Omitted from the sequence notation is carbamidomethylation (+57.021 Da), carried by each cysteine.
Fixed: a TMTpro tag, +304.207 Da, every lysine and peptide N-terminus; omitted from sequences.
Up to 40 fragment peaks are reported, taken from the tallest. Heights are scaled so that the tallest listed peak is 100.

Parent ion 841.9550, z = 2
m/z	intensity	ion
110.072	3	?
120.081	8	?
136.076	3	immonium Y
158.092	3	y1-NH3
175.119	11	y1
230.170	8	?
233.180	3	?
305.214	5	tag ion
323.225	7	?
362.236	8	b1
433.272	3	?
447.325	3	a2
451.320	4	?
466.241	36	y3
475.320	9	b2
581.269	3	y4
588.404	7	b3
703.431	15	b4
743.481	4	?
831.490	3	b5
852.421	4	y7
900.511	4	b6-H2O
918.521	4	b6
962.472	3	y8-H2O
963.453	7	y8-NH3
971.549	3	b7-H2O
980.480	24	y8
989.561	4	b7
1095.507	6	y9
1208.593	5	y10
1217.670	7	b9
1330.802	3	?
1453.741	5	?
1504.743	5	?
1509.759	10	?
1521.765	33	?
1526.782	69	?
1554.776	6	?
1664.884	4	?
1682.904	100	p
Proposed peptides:
- GLIDQSALDQYR (confident)
PTMs: only the fixed ones | Molecular formula: C67[13C]7H120N18[15N]2O24 | Theoretical neutral mass: 1681.8960 Da | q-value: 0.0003 | Source protein: Plectin isoform X1 (LOC103048428, A0A9F3QTW4) | Position in protein: 4221-4232 | Species: Python bivittatus | Measured neutral mass: 1681.895 Da

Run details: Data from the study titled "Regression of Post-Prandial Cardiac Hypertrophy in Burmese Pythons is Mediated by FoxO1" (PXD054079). Sample origin: Python bivittatus. Experimental condition: material: heart ventricle tissue; mixed: pooled feeding timepoints (TMT multiplex). The enzyme used for digestion was trypsin. Instrument | Q Exactive HF-X. Where isotope peaks gave a fragment's charge, it was converted to its singly charged m/z.